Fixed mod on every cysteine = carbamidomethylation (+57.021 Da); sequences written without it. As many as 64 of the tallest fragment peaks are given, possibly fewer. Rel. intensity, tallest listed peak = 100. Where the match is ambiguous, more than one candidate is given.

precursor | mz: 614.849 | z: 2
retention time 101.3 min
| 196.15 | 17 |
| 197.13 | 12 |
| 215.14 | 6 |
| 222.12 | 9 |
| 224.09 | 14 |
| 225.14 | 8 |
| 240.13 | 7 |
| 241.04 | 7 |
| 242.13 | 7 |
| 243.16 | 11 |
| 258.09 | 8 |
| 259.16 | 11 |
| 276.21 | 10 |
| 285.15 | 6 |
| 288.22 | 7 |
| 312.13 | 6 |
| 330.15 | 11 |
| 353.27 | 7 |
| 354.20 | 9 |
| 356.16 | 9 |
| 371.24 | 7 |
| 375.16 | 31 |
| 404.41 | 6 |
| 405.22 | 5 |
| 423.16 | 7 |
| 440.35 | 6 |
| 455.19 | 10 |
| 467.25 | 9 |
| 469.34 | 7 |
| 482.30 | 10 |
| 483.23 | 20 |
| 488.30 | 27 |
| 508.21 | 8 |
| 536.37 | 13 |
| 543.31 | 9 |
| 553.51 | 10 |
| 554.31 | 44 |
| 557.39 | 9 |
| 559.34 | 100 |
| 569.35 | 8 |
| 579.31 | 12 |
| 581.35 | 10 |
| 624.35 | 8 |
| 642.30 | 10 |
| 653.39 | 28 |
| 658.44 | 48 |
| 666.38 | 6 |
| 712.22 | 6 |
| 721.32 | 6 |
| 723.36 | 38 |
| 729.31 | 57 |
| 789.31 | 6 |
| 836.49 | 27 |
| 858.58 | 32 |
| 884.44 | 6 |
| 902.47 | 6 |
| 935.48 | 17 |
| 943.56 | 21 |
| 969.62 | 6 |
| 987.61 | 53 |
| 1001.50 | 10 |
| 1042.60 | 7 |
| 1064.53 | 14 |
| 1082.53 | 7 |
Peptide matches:
* QLEEAVAIVEK	confident, 99%
Calculated monoisotopic mass: 1227.6711 Da | Explained intensity: 67% | Cleavages seen: 8 of 10 | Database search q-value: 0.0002 | Precursor neutral mass: 1227.683 Da
Annotated peaks: 224.09 b2-H2O, 242.13 b2, 258.09 y2-H2O, 259.16 y2-NH3, 276.21 y2, 353.27 b3-H2O, 354.20 b3-NH3, 371.24 b3, 375.16 y3, 482.30 b4-H2O, 483.23 b4-NH3, 488.30 y4, 543.31 a5, 554.31 b5-NH3, 559.34 y5, 642.30 a6, 653.39 b6-NH3, 658.44 y6, 723.36 b7-H2O, 729.31 y7, 836.49 b8-H2O, 858.58 y8, 935.48 b9-H2O, 969.62 y9-H2O, 987.61 y9, 1064.53 b10-H2O

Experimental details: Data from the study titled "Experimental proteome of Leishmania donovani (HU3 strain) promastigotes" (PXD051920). The sample comes from Leishmania donovani. The protein sample was treated with trypsin for digestion. Analysis was carried out on LTQ Orbitrap Velos. Expect fragment mass errors of up to 0.5 m/z.